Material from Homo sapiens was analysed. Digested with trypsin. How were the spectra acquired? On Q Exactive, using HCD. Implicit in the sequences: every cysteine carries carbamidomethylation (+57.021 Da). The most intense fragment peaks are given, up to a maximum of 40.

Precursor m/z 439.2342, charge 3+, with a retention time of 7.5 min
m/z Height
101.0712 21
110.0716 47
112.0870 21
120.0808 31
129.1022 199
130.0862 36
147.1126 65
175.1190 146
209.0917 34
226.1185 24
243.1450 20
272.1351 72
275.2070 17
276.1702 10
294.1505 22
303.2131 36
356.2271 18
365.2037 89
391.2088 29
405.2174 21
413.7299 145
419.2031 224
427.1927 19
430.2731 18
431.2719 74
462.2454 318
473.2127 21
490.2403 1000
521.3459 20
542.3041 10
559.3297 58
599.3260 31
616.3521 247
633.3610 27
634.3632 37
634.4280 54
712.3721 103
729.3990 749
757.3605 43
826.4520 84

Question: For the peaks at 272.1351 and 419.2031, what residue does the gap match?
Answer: The observed gap, 147.0680, agrees with the residue mass of phenylalanine (F), 147.0684.

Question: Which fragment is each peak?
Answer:
y1	175.1190
y2	303.2131
y3	431.2719
y4	559.3297
y5	616.3521
y6	729.3990
y6++	365.2037
y7	826.4520
y7++	413.7299
b2	272.1351
b3	419.2031
b4	490.2403
b5++	294.1505
b7	757.3605
y4-NH3	542.3041
y5-NH3	599.3260
y6-NH3	712.3721
y7-NH3++	405.2174
b4-NH3	473.2127
a3	391.2088
a4	462.2454
internal P(+15.99)GQQ	427.1927
imm. Q	101.0712
imm. R-NH3	112.0870
imm. F	120.0808

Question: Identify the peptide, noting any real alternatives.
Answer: RDFAPP(+15.99)GQQKR - probable, 90%

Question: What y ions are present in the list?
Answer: y1, y2, y3, y4, y5, y6 and y7.

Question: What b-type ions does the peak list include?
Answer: b2, b3, b4, b5 and b7.

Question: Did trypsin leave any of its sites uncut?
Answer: Cleavage did not occur after R1 and K10; the total is 2.